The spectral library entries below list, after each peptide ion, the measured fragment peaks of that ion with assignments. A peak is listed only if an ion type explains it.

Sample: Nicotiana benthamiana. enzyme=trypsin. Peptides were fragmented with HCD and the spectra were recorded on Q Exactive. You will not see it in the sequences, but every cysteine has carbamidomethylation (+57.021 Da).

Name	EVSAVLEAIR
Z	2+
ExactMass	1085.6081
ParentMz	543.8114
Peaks
- 157.1327[2] = internal AI-CO
- 158.0922[4] = y1-NH3
- 159.0757[1] = internal SA
- 171.1127[28] = internal AV
- 173.0912[1] = internal EA-CO
- 175.1189[20] = y1
- 185.1291[3] = internal AI
- 185.1643[3] = internal VL-CO
- 187.1077[3] = internal VS
- 201.0860[2] = internal EA
- 201.1230[7] = a2
- 213.1595[2] = internal VL
- 215.1382[3] = internal LE-CO
- 229.1185[4] = b2
- 230.1190[1] = b2 iso1
- 243.1336[2] = internal LE
- 271.1764[5] = y2-NH3
- 288.2026[26] = y2
- 298.1394[9] = b3-H2O
- 314.1717[3] = internal LEA
- 316.1489[4] = b3
- 369.1763[16] = b4-H2O
- 387.1871[10] = b4
- 427.2534[2] = internal LEAI
- 468.2463[7] = b5-H2O
- 471.2571[2] = y4-NH3
- 488.2826[37] = y4
- 534.8057[2] = p-H2O^2
- 581.3309[1] = b6-H2O
- 584.3450[3] = y5-NH3
- 601.3663[100] = y5
- 700.4344[32] = y6
Confidence: 95%

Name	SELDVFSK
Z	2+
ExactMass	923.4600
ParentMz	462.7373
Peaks
- 189.0868[100] = a2
- 216.1337[9] = y2-H2O
- 217.0817[69] = b2
- 234.1443[42] = y2
- 328.1861[23] = internal LDV
- 381.2120[43] = y3
- 480.2802[33] = y4
- 595.3078[50] = y5
- 708.3918[94] = y6
- 819.4240[5] = y7-H2O
Confidence: 99%

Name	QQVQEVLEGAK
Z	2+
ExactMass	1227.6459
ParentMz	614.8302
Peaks
- 201.1232[12] = y2-NH3
- 239.1143[17] = b2-H2O
- 240.0976[64] = b2-NH3
- 257.1243[16] = b2
- 258.1083[14] = internal EGA
- 258.1454[10] = y3-NH3
- 275.1713[30] = y3
- 338.1806[9] = b3-H2O
- 339.1681[14] = b3-NH3
- 357.1747[9] = internal VQE
- 404.2163[20] = y4
- 486.7701[22] = y9^2
- 517.2969[36] = y5
- 605.8263[100] = p-H2O^2
- 694.3557[11] = b6-H2O
- 745.4079[48] = y7
- 856.4391[38] = y8-NH3
- 873.4675[50] = y8
- 972.5394[60] = y9
Confidence: 99%

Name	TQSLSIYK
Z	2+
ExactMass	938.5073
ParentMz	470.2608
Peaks
- 212.1017[15] = b2-H2O
- 230.1128[39] = b2
- 270.1418[11] = internal SLS-H2O
- 288.1563[15] = internal SLS
- 310.1761[51] = y2
- 317.1468[11] = b3
- 410.7332[18] = y7-H2O^2
- 423.2604[14] = y3
- 510.2913[25] = y4
- 623.3732[10] = y5
- 710.4067[100] = y6
- 821.4393[33] = y7-NH3
Confidence: 99%

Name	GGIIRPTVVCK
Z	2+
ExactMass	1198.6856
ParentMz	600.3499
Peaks
- 171.1121[3] = internal GI
- 173.1283[10] = internal TV-CO
- 183.1123[2] = internal TV-H2O
- 199.1066[4] = internal PT
- 200.1387[4] = a3
- 201.1231[10] = internal TV
- 228.1341[9] = b3
- 260.1053[6] = internal VC
- 289.1331[14] = y2-H2O
- 290.1152[10] = y2-NH3
- 307.1429[83] = y2
- 341.2171[3] = b4
- 397.7463[6] = b8^2
- 406.2118[19] = y3
- 447.2827[3] = b9^2
- 478.2740[2] = y8-NH3^2
- 497.3205[13] = b5
- 695.4189[7] = b7
- 703.3781[11] = y6
- 766.4927[20] = a8
- 794.4870[65] = b8
- 842.4512[3] = y7-NH3
- 859.4775[5] = y7
- 865.5607[51] = a9
- 893.5546[100] = b9
- 955.5419[2] = y8-NH3
- 972.5638[3] = y8
- 1025.5895[12] = a10
- 1053.5846[24] = b10
Confidence: 99%